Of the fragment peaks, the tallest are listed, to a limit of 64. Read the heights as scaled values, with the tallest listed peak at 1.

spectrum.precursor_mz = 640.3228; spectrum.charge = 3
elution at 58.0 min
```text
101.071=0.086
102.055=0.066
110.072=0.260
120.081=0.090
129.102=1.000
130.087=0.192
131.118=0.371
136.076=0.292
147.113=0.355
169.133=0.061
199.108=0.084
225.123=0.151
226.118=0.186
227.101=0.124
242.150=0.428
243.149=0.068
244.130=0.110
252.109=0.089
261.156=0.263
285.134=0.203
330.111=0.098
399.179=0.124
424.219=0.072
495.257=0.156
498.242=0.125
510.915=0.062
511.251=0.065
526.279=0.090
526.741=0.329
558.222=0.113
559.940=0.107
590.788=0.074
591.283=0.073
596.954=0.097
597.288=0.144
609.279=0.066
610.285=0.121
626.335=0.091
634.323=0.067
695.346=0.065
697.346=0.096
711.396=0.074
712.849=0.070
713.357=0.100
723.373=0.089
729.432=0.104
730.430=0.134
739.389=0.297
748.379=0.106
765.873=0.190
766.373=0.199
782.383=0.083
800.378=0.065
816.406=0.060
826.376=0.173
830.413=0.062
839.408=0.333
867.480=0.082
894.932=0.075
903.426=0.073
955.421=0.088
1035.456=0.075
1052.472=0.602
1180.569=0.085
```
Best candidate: LQFHNVKPECLDAYNK, probability 99%
PTMs: none; Theoretical neutral mass: 1917.9407 Da; Intensity explained: 81%; Backbone bonds with an ion: 13 of 15; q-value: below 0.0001; Protein: Protein NipSnap homolog 2 (Nipsnap2, O55126); Protein's organism: Mus musculus; Measured neutral mass: 1917.947 Da
Peaks accounted for: immonium Q 101.071 | immonium E 102.055 | immonium H 110.072 | immonium F 120.081 | y1-H2O 129.102 | y1-NH3 130.087 | immonium Y 136.076 | y1 147.113 | int. PE-CO 199.108 | b2-NH3 225.123 | int. PE 227.101 | b2 242.150 | y2-NH3 244.130 | int. HN 252.109 | y2 261.156 | int. FH 285.134 | int. PEC 330.111 | int. FHN 399.179 | y3 424.219 | y4 495.257 | y13+++ 510.915 | y13+++ M+1 511.251 | b4 526.279 | y9++ 526.741 | int. PECLD 558.222 | y14+++ 559.940 | y10++ 590.788 | y5 610.285 | prec-H2O+++ 634.323 | y12++ 697.346 | a6 711.396 | b12++ 712.849 | b12++ M+1 713.357 | y6 723.373 | b6 739.389 | b13++ 748.379 | y13++ 765.873 | y13++ M+1 766.373 | y7 826.376 | y14++ 839.408 | b7 867.480 | y15-NH3++ 894.932 | y8 955.421 | y9-NH3 1035.456 | y9 1052.472 | y10 1180.569

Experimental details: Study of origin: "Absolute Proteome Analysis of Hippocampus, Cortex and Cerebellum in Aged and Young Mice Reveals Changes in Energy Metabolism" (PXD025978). The sample was prepared from Mus musculus. Sample details: strain: C57BL/10J; extract: SDS lysate, MED FASP LysC and trypsin digest. Peptides were produced with trypsin as the protease. Run on Q Exactive HF, fragmented with HCD.